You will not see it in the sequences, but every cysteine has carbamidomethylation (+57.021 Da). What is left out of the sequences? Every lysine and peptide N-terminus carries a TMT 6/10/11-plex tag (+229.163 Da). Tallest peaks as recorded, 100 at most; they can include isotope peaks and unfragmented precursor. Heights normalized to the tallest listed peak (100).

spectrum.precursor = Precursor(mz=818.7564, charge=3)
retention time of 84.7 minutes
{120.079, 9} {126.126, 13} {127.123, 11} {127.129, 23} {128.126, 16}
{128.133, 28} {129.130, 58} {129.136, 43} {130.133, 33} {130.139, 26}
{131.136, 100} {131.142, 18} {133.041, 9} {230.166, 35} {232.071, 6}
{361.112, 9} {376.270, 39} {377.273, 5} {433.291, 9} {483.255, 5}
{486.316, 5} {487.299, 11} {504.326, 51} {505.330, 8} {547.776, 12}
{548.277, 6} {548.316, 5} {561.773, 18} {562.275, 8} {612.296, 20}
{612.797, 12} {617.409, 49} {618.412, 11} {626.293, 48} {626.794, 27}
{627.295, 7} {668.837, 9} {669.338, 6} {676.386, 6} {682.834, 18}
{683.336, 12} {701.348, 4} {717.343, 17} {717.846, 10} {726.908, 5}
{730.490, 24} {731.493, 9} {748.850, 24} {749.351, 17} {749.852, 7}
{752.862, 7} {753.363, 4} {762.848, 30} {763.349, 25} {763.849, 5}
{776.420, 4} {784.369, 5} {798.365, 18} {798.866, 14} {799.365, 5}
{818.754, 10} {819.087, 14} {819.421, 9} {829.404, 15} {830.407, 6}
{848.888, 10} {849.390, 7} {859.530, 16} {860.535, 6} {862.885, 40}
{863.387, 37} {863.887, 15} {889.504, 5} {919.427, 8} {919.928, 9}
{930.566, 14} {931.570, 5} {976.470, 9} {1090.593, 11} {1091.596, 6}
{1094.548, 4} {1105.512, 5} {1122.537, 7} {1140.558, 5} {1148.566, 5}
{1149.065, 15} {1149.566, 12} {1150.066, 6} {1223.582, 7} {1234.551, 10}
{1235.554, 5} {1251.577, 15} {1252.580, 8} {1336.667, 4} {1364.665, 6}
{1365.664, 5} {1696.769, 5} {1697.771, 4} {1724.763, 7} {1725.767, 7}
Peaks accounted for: 120.079: Imm-F, 126.126: reporter, 127.123: reporter, 127.129: reporter, 128.126: reporter, 128.133: reporter, 129.130: reporter, 129.136: reporter, 130.133: reporter, 130.139: reporter, 131.136: reporter, 131.142: reporter, 133.041: Imm-C(cam), 230.166: cleaved tag, 232.071: int. CA, 361.112: int. CAE, 376.270: y1, 377.273: y1 13C, 486.316: y2-H2O, 487.299: y2-NH3, 504.326: y2, 505.330: y2 13C, 561.773: b7^2, 562.275: b7^2 13C, 617.409: y3, 618.412: y3 13C, 626.293: b8^2, 626.794: b8^2 13C, 627.295: b8^2 13C2, 682.834: b9^2, 683.336: b9^2 13C, 701.348: b4-NH3, 730.490: y4, 731.493: y4 13C, 762.848: b10^2, 763.349: b10^2 13C, 763.849: b10^2 13C2, 798.365: b11^2, 798.866: b11^2 13C, 799.365: b11^2 13C2, 818.754: p^3, 819.087: p^3 13C, 819.421: p^3 13C2, 829.404: b5-NH3, 830.407: b5-NH3 13C, 859.530: y5, 860.535: y5 13C, 862.885: b12^2, 863.387: b12^2 13C, 863.887: b12^2 13C2, 919.427: b13^2, 919.928: b13^2 13C, 930.566: y6, 931.570: y6 13C, 976.470: b6-NH3, 1090.593: y7, 1091.596: y7 13C, 1094.548: a7, 1105.512: b7-NH3, 1122.537: b7, 1223.582: a8, 1234.551: b8-NH3, 1235.554: b8-NH3 13C, 1251.577: b8, 1252.580: b8 13C, 1336.667: a9, 1364.665: b9, 1365.664: b9 13C, 1696.769: a12, 1697.771: a12 13C, 1724.763: b12, 1725.767: b12 13C
Peptide: MNRSQFEELCAELLQK [confident]
Modified residues: only the fixed ones | Calculated mass: 2453.2812 Da | Precursor mass error: -13.8 ppm | Share of listed intensity explained: 83% | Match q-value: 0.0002 | Source protein: Heat shock protein 105 kDa (Hsph1, Q61699) | Protein positions: 301-316 | Species: Mus musculus | Measured neutral mass: 2453.247 Da | Order not shown by the fragments: M1-E7

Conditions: The sample originates from Mus musculus. Sample conditions: run type: fraction series; material: striatum; mixed conditions: vehicle + L-dopa and sitagliptin + L-dopa; fraction: fraction 07. Enzyme: trypsin. The fragmentation method was HCD, and the measurements were made on Orbitrap Exploris 240.